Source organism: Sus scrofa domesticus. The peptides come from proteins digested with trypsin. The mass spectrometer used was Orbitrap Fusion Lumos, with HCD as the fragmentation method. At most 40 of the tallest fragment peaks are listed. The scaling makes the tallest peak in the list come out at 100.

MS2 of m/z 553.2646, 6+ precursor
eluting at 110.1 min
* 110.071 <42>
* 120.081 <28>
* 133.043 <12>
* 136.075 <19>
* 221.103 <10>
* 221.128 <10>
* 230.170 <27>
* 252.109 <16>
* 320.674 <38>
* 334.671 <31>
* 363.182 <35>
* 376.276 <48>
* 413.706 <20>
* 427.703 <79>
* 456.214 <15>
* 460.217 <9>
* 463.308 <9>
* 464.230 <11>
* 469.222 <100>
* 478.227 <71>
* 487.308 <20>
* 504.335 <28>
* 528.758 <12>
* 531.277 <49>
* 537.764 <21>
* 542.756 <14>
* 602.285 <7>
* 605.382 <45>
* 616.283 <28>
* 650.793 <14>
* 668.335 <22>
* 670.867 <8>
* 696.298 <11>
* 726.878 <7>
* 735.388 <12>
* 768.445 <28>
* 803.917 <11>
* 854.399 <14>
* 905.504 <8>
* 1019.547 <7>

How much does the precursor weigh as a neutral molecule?
Take the m/z, subtract 1.00728, multiply what remains by 6, and you get 3313.544 Da.

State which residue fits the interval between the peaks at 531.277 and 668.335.
The residue mass of histidine (H) is 137.059, which matches the gap of 137.058.

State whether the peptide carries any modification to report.
Yes, it is modified: a TMT 6/10/11-plex tag on the N-terminus, carbamidomethylation on C9, oxidation on M12 and a TMT 6/10/11-plex tag on K23.

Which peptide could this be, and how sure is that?
(+229.16)-WDHGETFEC(+57.02)AVM(+15.99)HEALHNHYTQK(+229.16) - firm

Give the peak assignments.
110.071  H immonium
120.081  F immonium
133.043  C(cam) immonium
136.075  Y immonium
230.170  cleaved tag
252.109  internal HN
334.671  b3++
363.182  b4++
376.276  y1
427.703  b5++
469.222  b6-H2O++
478.227  b6++
487.308  y2-NH3
504.335  y2
531.277  b2
542.756  b7-H2O++
605.382  y3
616.283  b8++
668.335  b3
670.867  y9++
696.298  b9++
726.878  y10-NH3++
735.388  y10++
768.445  y4
803.917  y11++
854.399  b5
905.504  y5
1019.547  y6

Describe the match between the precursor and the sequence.
We calculate m/z 553.2646, so the error is 0.0 ppm.

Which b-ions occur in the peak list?
b2, b3, b4, b5, b6, b8 and b9.